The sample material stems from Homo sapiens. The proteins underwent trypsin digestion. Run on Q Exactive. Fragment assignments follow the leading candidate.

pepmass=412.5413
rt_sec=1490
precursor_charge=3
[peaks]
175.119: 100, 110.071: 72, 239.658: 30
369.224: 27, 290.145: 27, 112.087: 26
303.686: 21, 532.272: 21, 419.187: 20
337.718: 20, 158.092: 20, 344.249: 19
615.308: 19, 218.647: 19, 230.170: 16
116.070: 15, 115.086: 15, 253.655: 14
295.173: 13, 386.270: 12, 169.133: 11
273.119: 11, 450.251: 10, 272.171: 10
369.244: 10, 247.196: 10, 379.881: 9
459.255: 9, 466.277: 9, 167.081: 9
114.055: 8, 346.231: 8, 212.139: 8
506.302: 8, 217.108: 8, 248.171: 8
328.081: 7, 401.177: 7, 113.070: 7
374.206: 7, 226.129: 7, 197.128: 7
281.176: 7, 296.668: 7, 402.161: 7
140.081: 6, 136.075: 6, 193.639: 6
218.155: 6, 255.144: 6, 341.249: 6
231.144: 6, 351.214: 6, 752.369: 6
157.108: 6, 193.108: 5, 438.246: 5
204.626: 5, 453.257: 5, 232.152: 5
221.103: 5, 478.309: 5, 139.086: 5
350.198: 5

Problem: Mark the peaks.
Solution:
H immonium: 110.07
R-NH3 immonium: 112.09
y(1)-H2O: 157.11
y(1)-NH3: 158.09
y(1): 175.12
b(1) 2+: 193.64
whole tag: 230.17
b(2)-NH3 2+: 253.66
y(2)-NH3: 273.12
y(2): 290.15
b(3)-H3PO4 2+: 303.69
precursor-H3PO4 3+: 379.88
b(1): 386.27
y(3)-H2O: 401.18
y(3)-NH3: 402.16
y(3): 419.19
b(2)-NH3: 506.30
y(4): 532.27
y(5)-H3PO4: 615.31
y(6)-H3PO4: 752.37

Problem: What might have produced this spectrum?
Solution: [TMT6plex]-RHT[Phospho]LEDR
Certainty: very strong
Next best: none close

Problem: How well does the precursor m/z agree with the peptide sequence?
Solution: The expected m/z is 412.5414, making the error -0.1 ppm.

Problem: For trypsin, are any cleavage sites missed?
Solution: After R1; 1 in total.